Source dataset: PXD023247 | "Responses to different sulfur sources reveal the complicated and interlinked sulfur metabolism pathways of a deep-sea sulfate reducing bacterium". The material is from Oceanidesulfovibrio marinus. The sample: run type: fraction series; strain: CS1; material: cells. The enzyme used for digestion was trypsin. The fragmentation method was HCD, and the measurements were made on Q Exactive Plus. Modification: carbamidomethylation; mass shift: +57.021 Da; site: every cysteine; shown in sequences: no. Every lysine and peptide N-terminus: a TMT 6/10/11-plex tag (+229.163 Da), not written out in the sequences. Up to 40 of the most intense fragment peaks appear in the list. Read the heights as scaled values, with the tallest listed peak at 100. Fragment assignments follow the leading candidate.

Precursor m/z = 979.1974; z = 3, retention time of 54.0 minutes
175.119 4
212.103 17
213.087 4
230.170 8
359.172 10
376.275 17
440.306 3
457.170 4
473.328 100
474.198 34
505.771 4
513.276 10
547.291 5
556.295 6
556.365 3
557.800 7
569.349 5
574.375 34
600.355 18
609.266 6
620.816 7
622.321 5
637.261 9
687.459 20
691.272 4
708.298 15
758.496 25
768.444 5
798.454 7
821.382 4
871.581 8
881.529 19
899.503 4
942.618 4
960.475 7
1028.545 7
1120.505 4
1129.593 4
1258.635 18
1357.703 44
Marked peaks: 376.275 (y(1)), 473.328 (y(2)), 574.375 (y(3)), 687.459 (y(4)), 758.496 (y(5)), 871.581 (y(6)), 942.618 (y(7)), 440.306 (b(2)), 569.349 (b(3)), 798.454 (b(5)), 899.503 (b(6)), 1028.545 (b(7)), 1129.593 (b(8)), 1258.635 (b(9)), 1357.703 (b(10)), 556.365 (y(3)-H2O), 212.103 (PN internal), 359.172 (PNF internal), 474.198 (PNFD internal), 637.261 (PNFDY internal), 708.298 (PNFDYA internal), 230.170 (tag ion)
Putative peptide: PIETQTETEVPNFDYAIALTPK - 99%
Mods: only the fixed ones
Elemental formula: C128[13C]8H213N27[15N]2O42
Calculated monoisotopic mass: 2934.5632 Da
Precursor mass error: +2.4 ppm
Intensity explained: 76%
Backbone bonds with an ion: 15 of 21
Neutral mass: 2934.570 Da
Order taken from the database: P1-I2, T4-Q5, P11-Y15